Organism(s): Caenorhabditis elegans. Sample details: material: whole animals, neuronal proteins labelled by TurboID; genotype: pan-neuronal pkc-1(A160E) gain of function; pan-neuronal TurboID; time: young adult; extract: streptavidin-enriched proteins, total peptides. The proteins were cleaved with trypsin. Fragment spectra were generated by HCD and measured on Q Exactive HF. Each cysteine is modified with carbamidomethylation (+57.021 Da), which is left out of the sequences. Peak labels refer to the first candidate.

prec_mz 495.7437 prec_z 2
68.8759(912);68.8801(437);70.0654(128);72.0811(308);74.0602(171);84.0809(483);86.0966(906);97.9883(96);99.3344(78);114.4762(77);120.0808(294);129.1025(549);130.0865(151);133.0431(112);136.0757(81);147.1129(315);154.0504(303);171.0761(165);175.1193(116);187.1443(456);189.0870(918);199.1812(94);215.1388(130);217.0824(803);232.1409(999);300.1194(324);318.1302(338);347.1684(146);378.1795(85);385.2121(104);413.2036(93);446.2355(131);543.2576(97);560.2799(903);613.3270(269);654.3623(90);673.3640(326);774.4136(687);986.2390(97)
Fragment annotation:
72.0811 → V immonium
74.0602 → T immonium
86.0966 → L/I immonium
175.1193 → y1
187.1443 → int. TL-CO
189.0870 → a2
215.1388 → int. TL
217.0824 → b2
232.1409 → y2
300.1194 → b3-H2O
318.1302 → b3
347.1684 → y3
413.2036 → b4-H2O
446.2355 → y4
543.2576 → y5-NH3
560.2799 → y5
673.3640 → y6
774.4136 → y7
Leading candidate: SETLNVDGR (confident, 99%)
Error: -5.0 ppm
Bonds covered: 7 of 8
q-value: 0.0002
Organism: Caenorhabditis elegans
Observed mass: 989.473 Da
Order not shown by the fragments: S1-E2